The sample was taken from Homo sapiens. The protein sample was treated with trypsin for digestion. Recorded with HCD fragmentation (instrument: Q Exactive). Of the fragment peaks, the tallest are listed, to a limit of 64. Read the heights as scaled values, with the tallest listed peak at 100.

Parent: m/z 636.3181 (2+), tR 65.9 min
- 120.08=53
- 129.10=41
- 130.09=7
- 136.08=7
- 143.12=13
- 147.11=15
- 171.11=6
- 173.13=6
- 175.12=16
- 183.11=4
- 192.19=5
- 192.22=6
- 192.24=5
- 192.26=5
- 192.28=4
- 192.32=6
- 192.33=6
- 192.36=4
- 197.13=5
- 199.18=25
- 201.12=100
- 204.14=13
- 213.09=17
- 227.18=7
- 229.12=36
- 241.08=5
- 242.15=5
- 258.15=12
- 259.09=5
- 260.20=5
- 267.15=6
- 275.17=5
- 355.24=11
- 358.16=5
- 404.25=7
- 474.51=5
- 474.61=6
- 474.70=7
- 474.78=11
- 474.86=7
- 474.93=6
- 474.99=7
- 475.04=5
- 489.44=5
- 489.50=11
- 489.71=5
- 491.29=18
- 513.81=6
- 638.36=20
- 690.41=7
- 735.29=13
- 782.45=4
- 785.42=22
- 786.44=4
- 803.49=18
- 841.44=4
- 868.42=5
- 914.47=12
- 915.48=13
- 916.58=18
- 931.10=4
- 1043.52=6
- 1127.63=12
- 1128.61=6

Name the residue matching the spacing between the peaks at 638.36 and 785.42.
Peak-to-peak difference 147.06; matches phenylalanine (F), residue mass 147.07.

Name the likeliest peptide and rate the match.
DLEEFFSTVGK (0.99)

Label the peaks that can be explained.
120.08 -> imm. F, 129.10 -> y1-H2O+, 130.09 -> y1-NH3+, 147.11 -> y1+, 201.12 -> a2+, 204.14 -> y2+, 229.12 -> b2+, 241.08 -> internal EE-H2O, 258.15 -> internal TVG, 259.09 -> internal EE, 358.16 -> b3+, 404.25 -> y4+, 491.29 -> y5+, 638.36 -> y6+, 785.42 -> y7+, 914.47 -> y8+, 915.48 -> y8+ isotope, 1043.52 -> y9+

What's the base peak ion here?
m/z 201.12 is a2+: the first 2 residues (DL), charge 1+, minus CO.

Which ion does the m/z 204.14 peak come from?
m/z 204.14 is identified as y2+, representing the last 2 residues (GK), charge 1+.

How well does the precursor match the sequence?
The m/z should be 636.3113 in theory, so the error is +10.6 ppm.